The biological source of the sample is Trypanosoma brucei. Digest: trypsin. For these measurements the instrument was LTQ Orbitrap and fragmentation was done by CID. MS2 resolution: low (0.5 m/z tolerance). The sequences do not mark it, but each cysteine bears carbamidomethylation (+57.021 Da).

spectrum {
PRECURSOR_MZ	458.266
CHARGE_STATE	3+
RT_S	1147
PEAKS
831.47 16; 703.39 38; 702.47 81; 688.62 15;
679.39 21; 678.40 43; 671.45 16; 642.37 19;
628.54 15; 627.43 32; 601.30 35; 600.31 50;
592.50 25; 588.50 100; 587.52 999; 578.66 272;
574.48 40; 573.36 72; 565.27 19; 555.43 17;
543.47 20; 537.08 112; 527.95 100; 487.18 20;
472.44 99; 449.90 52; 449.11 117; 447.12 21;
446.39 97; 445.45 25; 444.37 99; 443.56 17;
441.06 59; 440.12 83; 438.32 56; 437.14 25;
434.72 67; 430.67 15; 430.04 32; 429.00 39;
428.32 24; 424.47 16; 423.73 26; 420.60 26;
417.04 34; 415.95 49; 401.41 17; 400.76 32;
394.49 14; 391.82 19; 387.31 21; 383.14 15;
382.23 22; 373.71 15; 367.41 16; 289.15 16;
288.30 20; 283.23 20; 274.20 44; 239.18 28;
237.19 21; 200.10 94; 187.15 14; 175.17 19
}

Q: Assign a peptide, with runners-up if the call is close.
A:
#1 AKTELKEEGIVR (0.99)

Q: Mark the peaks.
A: 200.10 b2, 274.20 y2, 387.31 y3, 400.76 b7(2+), 415.95 y7(2+), 444.37 y4, 445.45 y4 M+1, 472.44 y8(2+), 527.95 y9-H2O(2+), 537.08 y9(2+), 543.47 b5, 573.36 y5, 578.66 y10-H2O(2+) or y10-NH3(2+), 587.52 y10(2+), 702.47 y6, 703.39 y6 M+1

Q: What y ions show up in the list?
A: y2, y3, y4, y5, y6, y7, y8, y9 and y10.

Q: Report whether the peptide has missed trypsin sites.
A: 2, located after K2 and K6.

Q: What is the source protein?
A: Elongation initiation factor 2 alpha subunit, putative (Tb03.27C5.290, Q57ZM2), residues 356 to 367.